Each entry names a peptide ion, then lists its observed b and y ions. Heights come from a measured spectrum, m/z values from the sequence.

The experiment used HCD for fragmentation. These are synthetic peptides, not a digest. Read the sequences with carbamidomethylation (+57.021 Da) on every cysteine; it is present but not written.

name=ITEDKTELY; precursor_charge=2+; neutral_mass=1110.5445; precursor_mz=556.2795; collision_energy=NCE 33
182.08|100 [y1]
215.14|48 [b2]
295.17|19 [y2]
344.18|12 [b3]
409.20|4 [b7^2+]
459.21|8 [b4]
587.30|27 [b5]
653.35|13 [y5]
688.35|23 [b6]
768.38|27 [y6]
817.39|76 [b7]
897.42|45 [y7]
930.48|14 [b8]
998.47|56 [y8]
$$$$

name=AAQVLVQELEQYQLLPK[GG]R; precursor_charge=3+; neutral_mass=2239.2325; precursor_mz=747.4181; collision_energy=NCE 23
136.07|11 [immonium Y]
143.08|10 [b2]
175.12|12 [y1]
257.66|8 [y3^2+]
271.14|42 [b3]
370.21|39 [b4]
483.29|30 [b5]
514.31|100 [y3]
582.36|39 [b6]
627.39|40 [y4]
644.85|7 [y9^2+]
701.40|12 [y10^2+]
710.42|8 [b7]
740.48|30 [y5]
765.92|18 [y11^2+]
829.95|55 [y12^2+]
839.46|12 [b8]
868.54|21 [y6]
879.48|81 [y13^2+]
936.02|91 [y14^2+]
985.56|57 [y15^2+]
1031.60|8 [y7]
1049.59|27 [y16^2+]
$$$$

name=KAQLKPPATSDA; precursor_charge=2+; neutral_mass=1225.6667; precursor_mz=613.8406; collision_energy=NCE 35
200.14|19 [b2]
205.08|27 [y2]
292.11|10 [y3]
328.20|17 [b3]
333.72|6 [b6^2+]
382.24|3 [b7^2+]
393.16|6 [y4]
417.76|10 [b8^2+]
441.28|30 [b4]
464.20|1 [y5]
468.29|8 [b9^2+]
511.80|7 [b10^2+]
561.25|10 [y6]
569.32|7 [b11^2+]
569.38|20 [b5]
658.30|100 [y7]
666.43|4 [b6]
763.48|1 [b7]
786.40|11 [y8]
834.52|7 [b8]
899.48|5 [y9]
935.57|4 [b9]
1022.60|2 [b10]
1027.54|5 [y10]
1098.58|8 [y11]
$$$$

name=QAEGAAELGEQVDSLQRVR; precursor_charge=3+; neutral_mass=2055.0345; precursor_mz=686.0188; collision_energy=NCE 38
175.12|98 [y1]
200.10|36 [b2]
274.19|7 [y2]
329.15|29 [b3]
379.74|100 [y6^2+]
437.25|5 [y7^2+]
550.81|25 [y9^2+]
558.35|5 [y4]
643.84|81 [y11^2+]
700.39|87 [y12^2+]
758.46|66 [y6]
764.91|40 [y13^2+]
800.43|82 [y14^2+]
835.94|21 [y15^2+]
864.46|97 [y16^2+]
873.49|5 [y7]
928.98|61 [y17^2+]
964.50|23 [y18^2+]
1100.62|5 [y9]
$$$$

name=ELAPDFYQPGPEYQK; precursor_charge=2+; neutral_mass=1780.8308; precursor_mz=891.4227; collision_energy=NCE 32
147.11|6 [y1]
243.13|26 [b2]
275.17|6 [y2]
314.17|3 [b3]
438.23|11 [y3]
567.28|2 [y4]
664.33|12 [y5]
721.35|10 [y6]
734.84|6 [y12^2+]
770.36|2 [y13^2+]
818.40|100 [y7]
946.46|2 [y8]
1109.53|7 [y9]
1256.59|4 [y10]
1371.62|3 [y11]
1468.67|8 [y12]
1539.71|2 [y13]
$$$$

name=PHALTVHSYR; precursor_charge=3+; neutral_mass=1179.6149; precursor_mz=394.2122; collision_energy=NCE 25
175.12|12 [y1]
235.12|70 [b2]
281.64|68 [y4^2+]
306.16|4 [b3]
331.17|5 [y5^2+]
338.18|12 [y2]
378.71|11 [b7^2+]
381.70|18 [y6^2+]
419.24|5 [b4]
425.21|74 [y3]
438.24|23 [y7^2+]
473.76|100 [y8^2+]
520.29|14 [b5]
542.29|100 [y9^2+]
562.27|65 [y4]
619.36|16 [b6]
661.34|16 [y5]
762.39|33 [y6]
875.47|21 [y7]
946.51|4 [y8]
$$$$

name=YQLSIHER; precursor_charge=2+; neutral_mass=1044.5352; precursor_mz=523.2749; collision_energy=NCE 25
175.12|4 [y1]
292.13|73 [b2]
304.16|5 [y2]
377.71|9 [y6^2+]
405.21|11 [b3]
441.22|13 [y3]
441.74|14 [y7^2+]
492.25|3 [b4]
554.30|10 [y4]
641.34|48 [y5]
742.39|2 [b6]
754.42|100 [y6]
871.43|2 [b7]
882.48|4 [y7]
$$$$

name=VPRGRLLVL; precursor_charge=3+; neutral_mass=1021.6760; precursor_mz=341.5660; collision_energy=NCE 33
132.10|46 [y1]
231.17|3 [y2]
283.68|100 [b5^2+]
340.22|54 [b6^2+]
396.76|71 [b7^2+]
413.78|2 [y7^2+]
446.30|7 [b8^2+]
462.31|30 [y8^2+]
566.35|3 [b5]
670.46|3 [y6]
679.44|4 [b6]
792.52|11 [b7]
$$$$